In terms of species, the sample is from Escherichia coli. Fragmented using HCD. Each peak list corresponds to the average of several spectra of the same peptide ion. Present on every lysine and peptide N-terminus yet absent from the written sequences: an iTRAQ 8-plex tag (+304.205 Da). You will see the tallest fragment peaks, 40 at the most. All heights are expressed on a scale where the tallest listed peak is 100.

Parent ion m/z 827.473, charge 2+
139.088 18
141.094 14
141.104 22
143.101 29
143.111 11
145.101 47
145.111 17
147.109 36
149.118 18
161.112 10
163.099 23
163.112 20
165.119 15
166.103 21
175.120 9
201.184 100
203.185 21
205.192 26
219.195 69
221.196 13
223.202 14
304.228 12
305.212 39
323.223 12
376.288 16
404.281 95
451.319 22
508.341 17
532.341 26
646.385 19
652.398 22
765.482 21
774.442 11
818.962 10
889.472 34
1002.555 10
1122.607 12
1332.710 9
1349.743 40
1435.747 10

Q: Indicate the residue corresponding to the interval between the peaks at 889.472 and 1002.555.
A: A gap of 113.083 fits leucine or isoleucine (L/I), residue mass 113.084.

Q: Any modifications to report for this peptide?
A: No, there is none to report.

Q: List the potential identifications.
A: VQNQDLGSGK [0.99]

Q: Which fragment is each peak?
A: {"404.281": "b1", "305.212": "intact tag", "889.472": "b5", "532.341": "b2", "652.398": "y4", "451.319": "y1", "765.482": "y5", "646.385": "b3", "508.341": "y2", "376.288": "a1", "1122.607": "y8", "774.442": "b4", "1002.555": "b6", "818.962": "precursor-NH3++"}

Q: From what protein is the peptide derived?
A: Protein YdgA (ydgA, P77804), residues 285 to 294.

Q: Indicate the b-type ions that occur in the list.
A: b1, b2, b3, b4, b5 and b6.